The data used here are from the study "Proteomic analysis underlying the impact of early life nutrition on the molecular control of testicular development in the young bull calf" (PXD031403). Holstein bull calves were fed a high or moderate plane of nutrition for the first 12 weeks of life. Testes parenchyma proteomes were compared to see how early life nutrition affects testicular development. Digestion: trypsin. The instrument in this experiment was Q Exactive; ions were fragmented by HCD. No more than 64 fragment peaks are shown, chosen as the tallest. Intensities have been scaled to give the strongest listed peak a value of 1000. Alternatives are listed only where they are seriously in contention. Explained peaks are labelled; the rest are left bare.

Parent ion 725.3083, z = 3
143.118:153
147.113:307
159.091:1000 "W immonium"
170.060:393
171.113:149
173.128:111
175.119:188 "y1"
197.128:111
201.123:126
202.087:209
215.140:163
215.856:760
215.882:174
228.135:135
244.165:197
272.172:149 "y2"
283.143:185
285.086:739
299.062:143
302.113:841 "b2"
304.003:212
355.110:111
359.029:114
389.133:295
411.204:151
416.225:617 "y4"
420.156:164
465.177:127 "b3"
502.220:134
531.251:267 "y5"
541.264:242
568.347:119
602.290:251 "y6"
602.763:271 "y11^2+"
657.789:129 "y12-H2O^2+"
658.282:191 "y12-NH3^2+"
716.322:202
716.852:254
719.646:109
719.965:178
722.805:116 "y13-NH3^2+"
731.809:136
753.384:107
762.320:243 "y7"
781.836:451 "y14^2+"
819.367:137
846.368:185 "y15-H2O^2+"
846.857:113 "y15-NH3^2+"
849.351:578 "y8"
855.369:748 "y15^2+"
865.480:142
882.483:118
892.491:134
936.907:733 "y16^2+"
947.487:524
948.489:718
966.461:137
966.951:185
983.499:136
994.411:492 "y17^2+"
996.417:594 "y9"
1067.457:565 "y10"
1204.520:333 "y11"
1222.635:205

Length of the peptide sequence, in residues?
Number of residues: 18.

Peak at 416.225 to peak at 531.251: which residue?
With a residue mass of 115.027, aspartate (D) matches the gap of 115.026.

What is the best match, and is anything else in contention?
WDYFTEQHAFSC[Carbamidomethyl]ADGSPR
Probability correct: 99%
Runners-up: none found

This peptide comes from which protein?
Hexosyltransferase (CHPF, E1BMM8), residues 394 to 411.

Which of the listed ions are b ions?
b2 and b3.